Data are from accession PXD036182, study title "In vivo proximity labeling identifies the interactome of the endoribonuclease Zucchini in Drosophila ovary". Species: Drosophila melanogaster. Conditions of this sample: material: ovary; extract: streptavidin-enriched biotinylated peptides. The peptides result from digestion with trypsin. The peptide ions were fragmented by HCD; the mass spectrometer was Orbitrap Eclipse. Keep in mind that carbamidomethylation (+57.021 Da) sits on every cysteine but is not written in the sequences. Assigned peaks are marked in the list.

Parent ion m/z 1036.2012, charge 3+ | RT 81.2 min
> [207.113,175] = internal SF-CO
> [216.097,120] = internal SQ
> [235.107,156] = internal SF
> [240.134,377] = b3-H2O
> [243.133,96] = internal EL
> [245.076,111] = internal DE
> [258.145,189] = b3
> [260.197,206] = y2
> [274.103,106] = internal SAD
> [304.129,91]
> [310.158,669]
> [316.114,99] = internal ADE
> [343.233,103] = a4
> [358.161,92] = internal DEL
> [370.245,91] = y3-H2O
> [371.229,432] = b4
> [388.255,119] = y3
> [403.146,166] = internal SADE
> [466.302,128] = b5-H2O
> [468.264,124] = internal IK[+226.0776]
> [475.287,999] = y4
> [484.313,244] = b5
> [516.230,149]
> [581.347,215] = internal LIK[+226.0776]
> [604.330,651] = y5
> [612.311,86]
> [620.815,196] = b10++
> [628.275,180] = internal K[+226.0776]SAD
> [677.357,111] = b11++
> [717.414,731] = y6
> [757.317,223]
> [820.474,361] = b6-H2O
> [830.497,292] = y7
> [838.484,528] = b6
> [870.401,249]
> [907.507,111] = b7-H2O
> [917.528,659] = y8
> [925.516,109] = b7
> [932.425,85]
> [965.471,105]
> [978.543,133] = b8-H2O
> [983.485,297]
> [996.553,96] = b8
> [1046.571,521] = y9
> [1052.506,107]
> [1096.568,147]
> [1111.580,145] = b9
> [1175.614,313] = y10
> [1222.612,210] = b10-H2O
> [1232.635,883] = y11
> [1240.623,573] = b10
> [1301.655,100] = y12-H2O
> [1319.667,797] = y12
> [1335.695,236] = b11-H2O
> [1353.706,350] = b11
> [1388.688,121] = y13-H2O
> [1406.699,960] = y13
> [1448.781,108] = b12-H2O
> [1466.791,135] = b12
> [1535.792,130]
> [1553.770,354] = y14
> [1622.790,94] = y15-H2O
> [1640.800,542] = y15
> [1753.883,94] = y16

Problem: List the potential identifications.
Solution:
  GTVLIK[+226.0776]SADELLSFSSGEESLLESQIK: 0.90